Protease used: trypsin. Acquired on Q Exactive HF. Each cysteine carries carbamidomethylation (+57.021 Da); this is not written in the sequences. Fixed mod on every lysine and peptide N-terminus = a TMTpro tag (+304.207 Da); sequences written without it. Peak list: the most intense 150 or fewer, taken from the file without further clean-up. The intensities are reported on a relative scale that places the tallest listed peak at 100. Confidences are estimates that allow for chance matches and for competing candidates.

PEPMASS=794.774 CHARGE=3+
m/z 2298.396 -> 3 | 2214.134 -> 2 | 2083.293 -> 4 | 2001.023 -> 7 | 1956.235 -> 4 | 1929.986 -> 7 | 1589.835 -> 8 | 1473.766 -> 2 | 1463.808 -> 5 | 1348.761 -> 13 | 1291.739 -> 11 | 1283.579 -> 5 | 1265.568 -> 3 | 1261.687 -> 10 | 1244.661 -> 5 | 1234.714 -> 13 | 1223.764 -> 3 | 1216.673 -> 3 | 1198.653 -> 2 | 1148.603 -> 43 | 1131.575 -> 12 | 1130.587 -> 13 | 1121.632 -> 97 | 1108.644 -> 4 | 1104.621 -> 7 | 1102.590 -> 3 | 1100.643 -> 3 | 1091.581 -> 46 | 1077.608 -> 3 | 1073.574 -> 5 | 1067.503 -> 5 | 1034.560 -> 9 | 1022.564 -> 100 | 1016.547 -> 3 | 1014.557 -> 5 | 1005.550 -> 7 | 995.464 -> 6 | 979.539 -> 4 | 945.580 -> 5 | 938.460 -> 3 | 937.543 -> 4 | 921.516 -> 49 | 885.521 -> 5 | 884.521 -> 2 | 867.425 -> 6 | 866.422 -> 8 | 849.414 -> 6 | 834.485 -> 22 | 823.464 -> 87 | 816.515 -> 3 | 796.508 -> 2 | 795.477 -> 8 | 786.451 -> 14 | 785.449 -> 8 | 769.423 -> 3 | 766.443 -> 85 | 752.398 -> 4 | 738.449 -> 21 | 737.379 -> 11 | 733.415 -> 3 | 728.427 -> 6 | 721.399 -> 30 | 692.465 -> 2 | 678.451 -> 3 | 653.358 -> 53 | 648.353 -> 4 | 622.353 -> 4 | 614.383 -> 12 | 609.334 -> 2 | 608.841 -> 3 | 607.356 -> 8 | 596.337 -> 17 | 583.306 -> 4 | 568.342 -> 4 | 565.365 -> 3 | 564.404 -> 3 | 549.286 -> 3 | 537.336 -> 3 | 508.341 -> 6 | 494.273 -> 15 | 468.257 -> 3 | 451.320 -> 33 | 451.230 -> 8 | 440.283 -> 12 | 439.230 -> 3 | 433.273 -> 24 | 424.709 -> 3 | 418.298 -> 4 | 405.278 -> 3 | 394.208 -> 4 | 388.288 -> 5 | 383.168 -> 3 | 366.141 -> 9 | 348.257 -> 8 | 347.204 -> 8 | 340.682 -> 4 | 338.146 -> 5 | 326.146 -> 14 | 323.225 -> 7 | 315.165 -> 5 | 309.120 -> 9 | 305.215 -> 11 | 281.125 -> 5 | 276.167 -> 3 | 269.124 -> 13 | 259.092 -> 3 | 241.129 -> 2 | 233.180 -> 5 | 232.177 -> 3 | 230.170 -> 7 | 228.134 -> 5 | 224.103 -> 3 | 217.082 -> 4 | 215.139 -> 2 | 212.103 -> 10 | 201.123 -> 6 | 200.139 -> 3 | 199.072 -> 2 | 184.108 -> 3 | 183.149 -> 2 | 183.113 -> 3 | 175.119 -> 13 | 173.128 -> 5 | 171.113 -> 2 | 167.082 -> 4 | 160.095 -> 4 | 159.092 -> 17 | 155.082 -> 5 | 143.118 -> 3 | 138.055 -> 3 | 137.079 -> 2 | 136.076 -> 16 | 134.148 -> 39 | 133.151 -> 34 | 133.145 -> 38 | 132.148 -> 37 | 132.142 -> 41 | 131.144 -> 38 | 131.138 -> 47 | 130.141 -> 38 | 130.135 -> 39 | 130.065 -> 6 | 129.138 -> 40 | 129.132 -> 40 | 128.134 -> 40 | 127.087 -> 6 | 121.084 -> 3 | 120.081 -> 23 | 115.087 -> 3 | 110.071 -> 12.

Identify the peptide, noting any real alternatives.
QYGLGPNGGIVTSLNLFATR
Certainty: very high

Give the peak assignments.
175.119 -> y1, 276.167 -> y2, 347.204 -> y3, 494.273 -> y4, 607.356 -> y5, 721.399 -> y6, 834.485 -> y7, 921.516 -> y8, 1022.564 -> y9, 1121.632 -> y10, 1234.714 -> y11, 1291.739 -> y12, 1348.761 -> y13, 433.273 -> b1, 596.337 -> b2, 653.358 -> b3, 766.443 -> b4, 823.464 -> b5, 1034.560 -> b7, 1091.581 -> b8, 1148.603 -> b9, 1261.687 -> b10, 1016.547 -> b7-H2O, 1073.574 -> b8-H2O, 1130.587 -> b9-H2O, 1131.575 -> b9-NH3, 1244.661 -> b10-NH3, 405.278 -> a1, 568.342 -> a2, 738.449 -> a4, 127.087 -> internal GP-CO, 143.118 -> internal GL-CO, 155.082 -> internal GP, 171.113 -> internal GL, 173.128 -> internal VT-CO, 183.113 -> internal VT-H2O, 184.108 -> internal PN-CO, 200.139 -> internal LN-CO, 201.123 -> internal VT, 212.103 -> internal PN, 228.134 -> internal LN, 269.124 -> internal GPN, 315.165 -> internal SLN, 326.146 -> internal GPNG, 439.230 -> internal PNGGI, 120.081 -> imm. F, 136.076 -> imm. Y, 305.215 -> cleaved tag, 128.134 -> tag reporter, 129.132 -> tag reporter, 129.138 -> tag reporter, 130.135 -> tag reporter, 130.141 -> tag reporter, 131.138 -> tag reporter, 131.144 -> tag reporter, 132.142 -> tag reporter, 132.148 -> tag reporter, 133.145 -> tag reporter, 133.151 -> tag reporter, 134.148 -> tag reporter, 121.084 -> imm. F 13C, 137.079 -> imm. Y 13C